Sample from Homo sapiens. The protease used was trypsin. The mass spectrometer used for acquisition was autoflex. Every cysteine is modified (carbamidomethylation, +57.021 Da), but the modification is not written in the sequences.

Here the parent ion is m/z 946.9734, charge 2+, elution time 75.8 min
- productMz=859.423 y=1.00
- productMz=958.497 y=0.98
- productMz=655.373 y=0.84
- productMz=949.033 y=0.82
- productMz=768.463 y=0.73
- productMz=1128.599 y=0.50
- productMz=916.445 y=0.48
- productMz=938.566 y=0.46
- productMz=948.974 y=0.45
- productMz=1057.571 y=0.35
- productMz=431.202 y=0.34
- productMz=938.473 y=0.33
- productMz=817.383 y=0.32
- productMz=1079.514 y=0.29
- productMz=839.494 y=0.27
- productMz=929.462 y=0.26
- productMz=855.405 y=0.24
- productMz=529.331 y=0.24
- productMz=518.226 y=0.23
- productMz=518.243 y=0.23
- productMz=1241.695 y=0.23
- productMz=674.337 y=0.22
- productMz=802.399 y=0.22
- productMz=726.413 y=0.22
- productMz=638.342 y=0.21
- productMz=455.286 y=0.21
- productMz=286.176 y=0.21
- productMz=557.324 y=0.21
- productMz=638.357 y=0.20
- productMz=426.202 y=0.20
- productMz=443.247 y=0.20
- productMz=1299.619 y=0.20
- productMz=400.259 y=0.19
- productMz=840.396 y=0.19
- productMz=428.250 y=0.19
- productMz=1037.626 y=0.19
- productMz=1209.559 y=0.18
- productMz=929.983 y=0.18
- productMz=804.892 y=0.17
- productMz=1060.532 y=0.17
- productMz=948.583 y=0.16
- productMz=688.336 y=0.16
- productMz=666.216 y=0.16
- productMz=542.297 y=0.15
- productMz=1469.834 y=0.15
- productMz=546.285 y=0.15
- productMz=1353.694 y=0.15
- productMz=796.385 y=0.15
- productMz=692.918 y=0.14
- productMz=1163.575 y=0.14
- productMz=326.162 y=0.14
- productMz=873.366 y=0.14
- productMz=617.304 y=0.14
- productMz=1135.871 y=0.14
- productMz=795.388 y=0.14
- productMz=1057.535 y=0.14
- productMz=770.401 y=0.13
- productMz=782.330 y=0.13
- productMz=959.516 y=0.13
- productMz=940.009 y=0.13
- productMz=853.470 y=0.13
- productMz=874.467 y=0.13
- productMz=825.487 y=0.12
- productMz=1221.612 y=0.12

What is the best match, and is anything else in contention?
AITTGLQEYVEAVSFQH
Certainty: 99%
Other candidates: -

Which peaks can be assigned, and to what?
286.18 = b3; 431.20 = y3; 518.24 = y4; 529.33 = a6; 557.32 = b6; 617.30 = y5; 688.34 = y6; 795.39 = y14-18^2; 817.38 = y7; 916.45 = y8; 938.47 = p-17^2; 1079.51 = y9

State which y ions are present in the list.
y3, y4, y5, y6, y7, y8 and y9.